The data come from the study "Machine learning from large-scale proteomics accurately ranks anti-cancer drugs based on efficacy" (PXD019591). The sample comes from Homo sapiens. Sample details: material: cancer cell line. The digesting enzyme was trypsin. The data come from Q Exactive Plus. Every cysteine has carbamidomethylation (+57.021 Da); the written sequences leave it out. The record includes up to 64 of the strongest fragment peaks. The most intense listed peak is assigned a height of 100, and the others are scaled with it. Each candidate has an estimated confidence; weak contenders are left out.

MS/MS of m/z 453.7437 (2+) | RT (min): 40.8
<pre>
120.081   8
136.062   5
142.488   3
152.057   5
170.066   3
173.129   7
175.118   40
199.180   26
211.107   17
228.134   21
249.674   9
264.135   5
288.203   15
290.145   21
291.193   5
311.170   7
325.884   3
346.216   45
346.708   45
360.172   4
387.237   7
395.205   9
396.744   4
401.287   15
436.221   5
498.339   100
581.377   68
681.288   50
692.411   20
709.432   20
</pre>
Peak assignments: y1 at 175.12, b2-NH3 at 211.11, b2 at 228.13, y4^2+ at 249.67, y2 at 288.20, y5-H3PO4^2+ at 291.19, b3-H3PO4 at 311.17, y6-H2O^2+ at 395.21, y3 at 401.29, y4 at 498.34, y5-H3PO4 at 581.38, y6-H3PO4 at 709.43
Hits: {"VQT(ph)PLLR": "almost certain"}
Chemical formula: C37H68N11O13P
Intensity explained: 55%
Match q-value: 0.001
From protein: Septin-9 (SEPTIN9, Q9UHD8)
Order not fixed by the main ion series: V1-Q2